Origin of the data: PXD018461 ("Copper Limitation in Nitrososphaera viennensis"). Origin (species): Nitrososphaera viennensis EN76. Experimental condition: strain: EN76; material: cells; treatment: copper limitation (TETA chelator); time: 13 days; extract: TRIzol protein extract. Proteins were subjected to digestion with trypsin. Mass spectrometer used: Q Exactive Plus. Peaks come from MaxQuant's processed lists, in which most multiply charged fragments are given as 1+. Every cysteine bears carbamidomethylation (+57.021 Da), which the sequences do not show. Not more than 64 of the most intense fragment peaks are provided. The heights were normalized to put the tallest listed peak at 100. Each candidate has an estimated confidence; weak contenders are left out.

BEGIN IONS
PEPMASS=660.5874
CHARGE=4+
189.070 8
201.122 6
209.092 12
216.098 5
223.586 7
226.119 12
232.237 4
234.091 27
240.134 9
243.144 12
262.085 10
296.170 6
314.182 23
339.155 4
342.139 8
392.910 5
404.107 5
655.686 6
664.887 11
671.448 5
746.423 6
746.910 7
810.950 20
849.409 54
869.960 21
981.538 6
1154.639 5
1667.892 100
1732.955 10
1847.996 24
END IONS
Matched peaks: 664.887 y11^2+; 746.423 y12^2+; 1732.955 y14; 1847.996 y15; 262.085 b2; 404.107 b3-H2O; 234.091 a2
Call: CTCGSLLDIQYSKKPSRDLIER
Est. probability: 60%
Close rivals: n/a